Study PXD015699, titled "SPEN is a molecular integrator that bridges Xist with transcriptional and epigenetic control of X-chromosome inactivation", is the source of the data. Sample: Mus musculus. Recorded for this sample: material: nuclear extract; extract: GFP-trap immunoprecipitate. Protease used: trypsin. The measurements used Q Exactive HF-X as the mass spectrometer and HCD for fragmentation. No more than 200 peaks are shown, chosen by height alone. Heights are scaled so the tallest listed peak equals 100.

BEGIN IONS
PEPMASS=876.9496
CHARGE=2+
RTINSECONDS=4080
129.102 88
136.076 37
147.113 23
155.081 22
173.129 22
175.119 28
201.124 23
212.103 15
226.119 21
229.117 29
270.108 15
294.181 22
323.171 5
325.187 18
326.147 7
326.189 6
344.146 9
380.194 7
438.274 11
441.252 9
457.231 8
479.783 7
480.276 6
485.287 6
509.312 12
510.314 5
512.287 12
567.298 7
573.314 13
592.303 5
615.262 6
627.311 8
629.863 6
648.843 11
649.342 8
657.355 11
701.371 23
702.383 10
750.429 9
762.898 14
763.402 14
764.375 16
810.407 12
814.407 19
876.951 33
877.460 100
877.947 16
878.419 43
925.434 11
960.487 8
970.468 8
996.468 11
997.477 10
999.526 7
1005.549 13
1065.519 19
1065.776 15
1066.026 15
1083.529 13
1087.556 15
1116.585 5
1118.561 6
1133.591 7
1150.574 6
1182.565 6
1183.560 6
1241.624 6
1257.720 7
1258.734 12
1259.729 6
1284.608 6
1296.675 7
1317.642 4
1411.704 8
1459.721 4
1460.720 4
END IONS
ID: IDIDYQKLHDAFFK 99%
Modifications: none; Elemental formula: C83H121N19O23; Calculated monoisotopic mass: 1751.8883 Da; Precursor mass error: -2.1 ppm; Share of listed intensity explained: 37%; Cleavages seen: 10 of 13; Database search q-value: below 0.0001; Organism: Mus musculus; Residues whose order the peaks leave open: I1-D2, Y5-Q6, K7-L8
Matched peaks: y1 = 147.113; y2 = 294.181; y3 = 441.252; y4 = 512.287; y5 = 627.311; y6 = 764.375; y8 = 1005.549; y10 = 1296.675; y10++ = 648.843; y11 = 1411.704; y12++ = 762.898; b2 = 229.117; b4 = 457.231; b10 = 1241.624; b12 = 1459.721; y1-H2O = 129.102; y9-NH3 = 1116.585; a2 = 201.124; precursor++ = 876.951; int. DID = 344.146; immonium Y = 136.076; y10++ iso1 = 649.342; y12++ iso1 = 763.402; b12 iso1 = 1460.720